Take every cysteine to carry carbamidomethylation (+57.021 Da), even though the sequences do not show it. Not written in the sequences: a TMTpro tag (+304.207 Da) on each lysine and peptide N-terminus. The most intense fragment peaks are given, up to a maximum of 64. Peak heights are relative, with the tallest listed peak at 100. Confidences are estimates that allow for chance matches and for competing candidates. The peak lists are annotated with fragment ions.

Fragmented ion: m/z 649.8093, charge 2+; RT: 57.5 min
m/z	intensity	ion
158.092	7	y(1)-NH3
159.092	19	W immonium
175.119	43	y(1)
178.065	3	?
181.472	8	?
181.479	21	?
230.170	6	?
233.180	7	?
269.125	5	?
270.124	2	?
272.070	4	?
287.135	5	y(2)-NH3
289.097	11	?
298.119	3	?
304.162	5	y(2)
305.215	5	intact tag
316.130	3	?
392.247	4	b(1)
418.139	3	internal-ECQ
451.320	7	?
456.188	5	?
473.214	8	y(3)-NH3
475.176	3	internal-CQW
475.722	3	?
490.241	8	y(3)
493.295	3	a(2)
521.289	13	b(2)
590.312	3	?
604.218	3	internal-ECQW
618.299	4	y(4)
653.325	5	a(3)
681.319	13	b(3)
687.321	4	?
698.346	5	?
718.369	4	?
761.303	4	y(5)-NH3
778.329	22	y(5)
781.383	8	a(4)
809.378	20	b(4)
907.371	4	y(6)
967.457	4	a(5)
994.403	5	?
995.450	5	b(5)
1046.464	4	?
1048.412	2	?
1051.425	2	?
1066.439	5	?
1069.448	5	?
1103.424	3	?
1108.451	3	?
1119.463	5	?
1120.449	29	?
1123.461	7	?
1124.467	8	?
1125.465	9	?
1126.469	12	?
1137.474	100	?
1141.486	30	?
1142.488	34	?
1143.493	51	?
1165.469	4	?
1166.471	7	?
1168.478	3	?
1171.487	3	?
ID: SECQWER
Certainty: firm
Modified residues: only the fixed ones
Elemental formula: C48[13C]7H84N14[15N]2O18S
Calculated mass: 1297.6046 Da
Precursor mass error: -0.4 ppm
Intensity explained: 33%
Bonds covered: 6 of 6
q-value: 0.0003
Order not fixed by the main ion series: none

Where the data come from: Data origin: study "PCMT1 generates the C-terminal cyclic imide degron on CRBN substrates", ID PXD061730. Species listed for the study: Homo sapiens and Mus musculus. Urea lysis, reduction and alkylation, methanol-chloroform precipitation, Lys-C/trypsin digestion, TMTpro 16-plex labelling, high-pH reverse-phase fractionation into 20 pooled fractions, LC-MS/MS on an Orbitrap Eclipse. Sample details: run type: fraction series; material: hippocampus; tmt channels: wild type and Crbn knockout mice (4 each); fraction: 7. The protein sample was treated with trypsin for digestion. Peptides were fragmented with HCD and the spectra were recorded on Orbitrap Eclipse.